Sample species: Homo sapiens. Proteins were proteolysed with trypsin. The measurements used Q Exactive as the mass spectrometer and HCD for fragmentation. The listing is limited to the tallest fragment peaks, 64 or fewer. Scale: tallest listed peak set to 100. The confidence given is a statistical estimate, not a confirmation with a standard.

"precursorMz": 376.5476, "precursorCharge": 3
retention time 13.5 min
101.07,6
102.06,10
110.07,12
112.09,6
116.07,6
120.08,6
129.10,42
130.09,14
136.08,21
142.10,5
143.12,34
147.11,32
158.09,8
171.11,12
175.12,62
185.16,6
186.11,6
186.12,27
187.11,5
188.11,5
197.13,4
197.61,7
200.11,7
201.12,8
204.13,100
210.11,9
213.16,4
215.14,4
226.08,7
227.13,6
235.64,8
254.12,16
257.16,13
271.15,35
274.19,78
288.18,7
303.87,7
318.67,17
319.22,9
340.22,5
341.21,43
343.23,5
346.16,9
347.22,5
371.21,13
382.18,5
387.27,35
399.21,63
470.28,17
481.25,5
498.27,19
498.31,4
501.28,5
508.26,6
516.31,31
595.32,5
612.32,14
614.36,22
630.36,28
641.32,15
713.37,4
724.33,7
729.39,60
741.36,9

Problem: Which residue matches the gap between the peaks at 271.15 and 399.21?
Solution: Taking the difference yields 128.06, in agreement with glutamine (Q), residue mass 128.06.

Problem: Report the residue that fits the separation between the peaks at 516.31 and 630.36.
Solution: Subtraction gives 114.05, which matches the residue mass of asparagine (N) (114.04).

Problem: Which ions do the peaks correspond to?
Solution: 274.19 -> y2, 399.21 -> b3, 175.12 -> y1, 387.27 -> y3, 271.15 -> b2, 516.31 -> y4, 630.36 -> y5, 254.12 -> b2-NH3, 612.32 -> b5, 371.21 -> a3, 257.16 -> y2-NH3, 102.06 -> immonium E, 741.36 -> b6, 158.09 -> y1-NH3, 200.11 -> b3(2+), 724.33 -> b6-NH3, 185.16 -> int(LV-CO), 101.07 -> immonium Q, 112.09 -> immonium R-NH3, 481.25 -> b4-NH3, 382.18 -> b3-NH3, 713.37 -> a6, 213.16 -> int(LV)

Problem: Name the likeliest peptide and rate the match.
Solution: NRQVNELVR [99%]

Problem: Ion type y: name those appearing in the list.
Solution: y1, y2, y3, y4 and y5.

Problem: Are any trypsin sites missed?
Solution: The chain stayed uncut after R2, which makes 1.